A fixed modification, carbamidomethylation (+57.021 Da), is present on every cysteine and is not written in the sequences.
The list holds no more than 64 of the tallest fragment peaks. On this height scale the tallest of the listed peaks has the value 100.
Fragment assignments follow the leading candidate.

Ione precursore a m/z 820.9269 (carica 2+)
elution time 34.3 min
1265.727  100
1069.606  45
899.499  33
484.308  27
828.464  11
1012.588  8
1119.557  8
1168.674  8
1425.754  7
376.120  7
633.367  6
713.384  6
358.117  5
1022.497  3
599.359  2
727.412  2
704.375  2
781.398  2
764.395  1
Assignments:
599.359: y5
727.412: y6 +Q
828.464: y7 +T
899.499: y8 +A
1012.588: y9 +I
1069.606: y10 +G
1168.674: y11 +V
1265.727: y12 +P
633.367: y12++
1425.754: y13 +C
713.384: y13++
704.375: y13-H2O++
358.117: b3-H2O
What it could be:
#1 NTCPVGIATQDPVLR - 0.99
Theoretical neutral mass: 1639.8352 Da
Explained intensity: 83%
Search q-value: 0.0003
Precursor neutral mass: 1639.839 Da
Residues whose order the peaks leave open: N1-T2, D11-R15

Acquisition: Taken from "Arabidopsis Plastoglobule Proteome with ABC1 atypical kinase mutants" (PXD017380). The origin of the sample is Arabidopsis thaliana. Recorded for this sample: strain: Col-0; time: 2.5 weeks growth; medium: soil, 16 hour photoperiod. The enzyme used for digestion was trypsin. Which instrument? Q Exactive.